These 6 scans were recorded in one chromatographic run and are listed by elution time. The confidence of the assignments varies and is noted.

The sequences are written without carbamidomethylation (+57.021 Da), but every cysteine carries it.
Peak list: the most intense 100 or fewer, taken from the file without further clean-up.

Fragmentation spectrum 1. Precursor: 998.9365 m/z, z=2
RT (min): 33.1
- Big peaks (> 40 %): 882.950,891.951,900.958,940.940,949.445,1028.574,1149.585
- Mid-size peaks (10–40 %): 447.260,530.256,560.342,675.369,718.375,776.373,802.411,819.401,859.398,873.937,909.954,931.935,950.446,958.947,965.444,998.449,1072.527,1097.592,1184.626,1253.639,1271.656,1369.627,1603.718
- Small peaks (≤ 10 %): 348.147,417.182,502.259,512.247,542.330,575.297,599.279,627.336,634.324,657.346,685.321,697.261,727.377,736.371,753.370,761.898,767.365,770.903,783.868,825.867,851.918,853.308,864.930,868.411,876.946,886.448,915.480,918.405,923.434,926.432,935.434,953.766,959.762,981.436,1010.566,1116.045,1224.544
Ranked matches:
1) YPSS(+79.97)ISSS(+79.97)PQKDLTQAK	likely
2) YPS(+79.97)SISSS(+79.97)PQKDLTQAK	unlikely
The peaks do not settle the modification site.
What each peak is for the first candidate:
- y4, 447.26
- y5, 560.34
- y6, 675.37
- y9, 1028.57
- y12, 1369.63
- y12^2, 685.32
- y5-H2O, 542.33
- y9-H2O, 1010.57
- y10-H3PO4, 1097.59
- y11-H3PO4, 1184.63
- y12-H3PO4, 1271.66
- y14-H3PO4^2, 776.37
- y16-H3PO4^2, 868.41
- b4-H3PO4, 417.18
- b5-H3PO4, 530.26
- b6-H2O, 697.26
- b11-H3PO4, 1224.54

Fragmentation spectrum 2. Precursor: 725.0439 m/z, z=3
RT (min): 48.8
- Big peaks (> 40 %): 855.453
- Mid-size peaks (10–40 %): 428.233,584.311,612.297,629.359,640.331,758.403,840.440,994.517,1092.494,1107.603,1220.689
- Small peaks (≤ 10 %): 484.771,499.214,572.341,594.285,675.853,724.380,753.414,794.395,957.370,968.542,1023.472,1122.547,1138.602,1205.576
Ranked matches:
1) S(+79.97)VSLVKDEPGLLPEGGSALPK	possible
2) SVS(+79.97)LVKDEPGLLPEGGSALPK	possible
The peaks do not settle the modification site.
What each peak is for the first candidate:
- y6, 572.34
- y7, 629.36
- y8, 758.40
- y9, 855.45
- y9^2, 428.23
- y10, 968.54
- y10^2, 484.77
- b10, 1092.49
- b11, 1205.58
- b8-H3PO4, 840.44
- b10-H3PO4, 994.52
- b11-H3PO4, 1107.60
- b11-H2O^2, 594.29
- b12-H3PO4, 1220.69
- int. PEGGSA, 499.21

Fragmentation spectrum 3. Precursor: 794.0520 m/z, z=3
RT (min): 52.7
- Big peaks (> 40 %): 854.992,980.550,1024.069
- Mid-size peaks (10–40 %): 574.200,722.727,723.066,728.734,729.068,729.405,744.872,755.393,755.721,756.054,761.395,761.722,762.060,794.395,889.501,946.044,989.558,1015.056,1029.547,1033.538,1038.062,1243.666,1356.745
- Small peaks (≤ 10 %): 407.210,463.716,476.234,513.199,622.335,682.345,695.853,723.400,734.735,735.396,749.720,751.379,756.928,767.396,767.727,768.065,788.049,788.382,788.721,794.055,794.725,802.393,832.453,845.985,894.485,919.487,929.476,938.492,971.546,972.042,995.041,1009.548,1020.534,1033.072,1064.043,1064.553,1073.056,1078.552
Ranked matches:
1) HSS(+79.97)IS(+79.97)PVRLPLNSSLGAELSR	possible
2) HS(+79.97)SIS(+79.97)PVRLPLNSSLGAELSR	possible
The peaks do not settle the modification site.
What each peak is for the first candidate:
- y8, 832.45
- y9, 919.49
- y10, 1033.54
- y12, 1243.67
- y12^2, 622.34
- y13, 1356.75
- y14^2, 756.93
- y16^2, 854.99
- y17^2, 938.49
- y18^2, 995.04
- y16-H2O^2, 845.99
- y17-H3PO4^2, 889.50
- y17-H2O^2, 929.48
- y18-H3PO4^2, 946.04
- y19-H3PO4^2, 1029.55
- y20-H3PO4^2, 1073.06
- b4-H3PO4, 407.21
- b5-H3PO4, 574.20
- b8-H3PO4^2, 463.72
- b12-H3PO4^2, 682.35
- parent-H3PO4^3, 761.40
- parent-H2O^3, 788.05
- parent^3, 794.06
- parent-H2O^3 M+1, 788.38
- parent-H2O^3 M+2, 788.72
- parent^3 M+1, 794.40
- parent^3 M+2, 794.73

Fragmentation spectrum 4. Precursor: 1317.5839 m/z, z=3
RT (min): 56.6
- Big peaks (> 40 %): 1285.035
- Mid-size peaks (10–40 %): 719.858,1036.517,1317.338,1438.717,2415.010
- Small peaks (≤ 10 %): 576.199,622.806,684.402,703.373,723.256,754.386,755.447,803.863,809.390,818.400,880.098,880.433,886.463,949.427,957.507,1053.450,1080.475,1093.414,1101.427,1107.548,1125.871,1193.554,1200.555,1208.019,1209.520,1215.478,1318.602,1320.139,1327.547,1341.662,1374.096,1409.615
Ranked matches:
1) (+42.01)-MESADFYEAEPRPPMSSHLQS(+79.97)PPHAPSSAAFGFPR	likely
2) (+42.01)-MESADFYEAEPRPPMSS(+79.97)HLQSPPHAPSSAAFGFPR	unlikely
The peaks do not settle the modification site.
What each peak is for the first candidate:
- y10, 1036.52
- y11, 1107.55
- y12^2, 622.81
- y13, 1341.66
- y14, 1438.72
- y14^2, 719.86
- y22^2, 1193.55
- y24^2, 1320.14
- b5, 576.20
- b6, 723.26
- y15-H3PO4^2, 754.39
- y16-H3PO4^2, 818.40
- b21-H3PO4, 2415.01
- b21-H3PO4^2, 1208.02

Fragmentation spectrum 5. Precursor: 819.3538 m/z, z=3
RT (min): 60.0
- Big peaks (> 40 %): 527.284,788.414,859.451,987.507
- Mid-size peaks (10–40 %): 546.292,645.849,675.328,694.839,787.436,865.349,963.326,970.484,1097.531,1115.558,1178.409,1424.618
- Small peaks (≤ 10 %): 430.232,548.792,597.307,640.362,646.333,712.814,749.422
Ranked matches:
1) SES(+79.97)PDHMVSQYQQALEEIER	likely
2) S(+79.97)ESPDHMVSQYQQALEEIER	unlikely
The peaks do not settle the modification site.
What each peak is for the first candidate:
- y4, 546.29
- y5, 675.33
- y6, 788.41
- y7, 859.45
- y7^2, 430.23
- y8, 987.51
- y9, 1115.56
- b8, 963.33
- b10, 1178.41
- y8-NH3, 970.48
- y11-H2O^2, 694.84
- b8-H3PO4, 865.35

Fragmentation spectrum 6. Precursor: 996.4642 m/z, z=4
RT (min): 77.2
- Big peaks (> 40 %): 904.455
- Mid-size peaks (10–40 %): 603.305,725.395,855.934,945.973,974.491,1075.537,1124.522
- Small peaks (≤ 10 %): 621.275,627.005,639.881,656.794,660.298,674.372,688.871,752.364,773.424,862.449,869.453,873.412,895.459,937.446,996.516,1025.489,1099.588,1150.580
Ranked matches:
1) LLPNGDYLNVS(+79.97)PSDAVTTGT(+79.97)PPDFFSAALHPGGEPLR	unlikely
2) LLPNGDYLNVSPS(+79.97)DAVTTGT(+79.97)PPDFFSAALHPGGEPLR	unlikely
3) LLPNGDY(+79.97)LNVSPSDAVTTGT(+79.97)PPDFFSAALHPGGEPLR	unlikely
The peaks do not settle the modification site.
What each peak is for the first candidate:
- y7, 725.40
- y8, 862.45
- y16^2, 855.93
- y17^2, 904.46
- y17^3, 603.31
- y21^2, 1124.52
- b10, 1099.59
- y17-H2O^2, 895.46
- y18-H3PO4^2, 945.97
- y19-H3PO4^2, 974.49
- y21-H3PO4^2, 1075.54
- b8-NH3, 869.45
- int. PNGDYL, 660.30

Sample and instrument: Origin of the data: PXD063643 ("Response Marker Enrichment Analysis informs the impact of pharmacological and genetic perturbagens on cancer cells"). The sample analysed here came from Homo sapiens. Experimental condition: strain: P31/FUJ; material: acute myeloid leukaemia cell line cells; health: acute myeloid leukaemia; treatment: cytarabine; dose: 2 µM; time: 24 h; extract: phosphopeptide enrichment (TiO2). Proteolysis was carried out with trypsin. MS/MS acquired on Q Exactive.